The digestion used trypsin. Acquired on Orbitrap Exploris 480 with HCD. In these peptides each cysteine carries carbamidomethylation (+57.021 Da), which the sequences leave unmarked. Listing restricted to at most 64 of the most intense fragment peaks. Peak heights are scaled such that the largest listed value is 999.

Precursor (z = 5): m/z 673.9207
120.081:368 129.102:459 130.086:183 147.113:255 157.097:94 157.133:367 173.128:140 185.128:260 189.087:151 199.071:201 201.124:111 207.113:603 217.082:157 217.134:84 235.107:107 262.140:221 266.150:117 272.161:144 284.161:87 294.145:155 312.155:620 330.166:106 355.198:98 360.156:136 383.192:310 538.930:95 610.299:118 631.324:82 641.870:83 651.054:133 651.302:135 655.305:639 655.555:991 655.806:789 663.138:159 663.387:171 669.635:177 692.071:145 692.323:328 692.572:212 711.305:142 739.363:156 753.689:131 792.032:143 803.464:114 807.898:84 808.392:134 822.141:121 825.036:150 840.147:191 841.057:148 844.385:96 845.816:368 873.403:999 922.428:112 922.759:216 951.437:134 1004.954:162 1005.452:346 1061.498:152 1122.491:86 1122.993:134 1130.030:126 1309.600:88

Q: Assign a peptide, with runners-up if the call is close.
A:
#1 ESLALSFPFDHLYACHSESSDRQEAILDK (prob. 99%)

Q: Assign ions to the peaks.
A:
m/z 147.113: y1
m/z 262.140: y2
m/z 631.324: y11++
m/z 739.363: y13++
m/z 807.898: y14++
m/z 538.930: y14+++
m/z 1004.954: y17++
m/z 1061.498: y18++
m/z 1130.030: y19++
m/z 753.689: y19+++
m/z 792.032: y20+++
m/z 841.057: y21+++
m/z 1309.600: y22++
m/z 873.403: y22+++
m/z 922.428: y23+++
m/z 951.437: y24+++
m/z 217.082: b2
m/z 330.166: b3
m/z 129.102: y1-H2O
m/z 130.086: y1-NH3
m/z 199.071: b2-H2O
m/z 312.155: b3-H2O
m/z 383.192: b4-H2O
m/z 189.087: a2
m/z 272.161: int SLA
m/z 360.156: int PFD
m/z 610.299: int PFDHL
m/z 120.081: imm. F
m/z 808.392: y14++ 13C
m/z 922.759: y23+++ 13C
m/z 1005.452: y17++ 13C

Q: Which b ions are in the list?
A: b2 and b3.